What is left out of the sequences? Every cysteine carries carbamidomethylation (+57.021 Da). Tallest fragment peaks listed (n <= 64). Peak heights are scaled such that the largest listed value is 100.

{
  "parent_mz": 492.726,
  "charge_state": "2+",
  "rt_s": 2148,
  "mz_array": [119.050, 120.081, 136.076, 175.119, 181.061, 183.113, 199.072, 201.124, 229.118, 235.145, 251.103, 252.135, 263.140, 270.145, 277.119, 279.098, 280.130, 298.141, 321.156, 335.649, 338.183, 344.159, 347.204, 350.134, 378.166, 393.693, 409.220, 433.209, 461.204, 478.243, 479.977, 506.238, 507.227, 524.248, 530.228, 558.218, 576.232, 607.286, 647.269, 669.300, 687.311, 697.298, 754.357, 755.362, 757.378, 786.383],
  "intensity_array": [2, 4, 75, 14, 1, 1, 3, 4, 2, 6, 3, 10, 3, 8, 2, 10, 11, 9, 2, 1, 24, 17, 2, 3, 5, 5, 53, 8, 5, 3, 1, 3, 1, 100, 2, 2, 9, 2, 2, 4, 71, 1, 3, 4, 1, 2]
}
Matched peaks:
y1	175.119
y2	338.183
y3	409.220
y4	524.248
y5	687.311
y5++	344.159
y6	786.383
y6++	393.693
b2	199.072
b3	298.141
b4	461.204
b5	576.232
b6	647.269
y2-NH3	321.156
y4-H2O	506.238
y5-H2O	669.300
y5-NH3++	335.649
b2-H2O	181.061
b3-H2O	280.130
b5-H2O	558.218
a3	270.145
a4	433.209
internal VY-CO	235.145
internal YD-CO	251.103
internal VY	263.140
internal YD	279.098
internal YDA	350.134
internal VYD	378.166
imm(Y)	136.076
Best candidate: (pyro)-QSVYDAYR
Confidence: confident
Modifications: cyclisation to pyroglutamate on the N-terminus; Molecular formula: C44H61N11O15; Calculated monoisotopic mass: 983.4349 Da; Share of listed intensity explained: 91%; Cleavages seen: 6 of 7; Protein match: DNA-binding protein RFX5 (RFX5, P48382); Taxon: Homo sapiens; Measured neutral mass: 983.437 Da; Stretches of unproven order: Q1-S2

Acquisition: The origin of the sample is Homo sapiens. Cleavage enzyme: trypsin. Fragmentation method: HCD.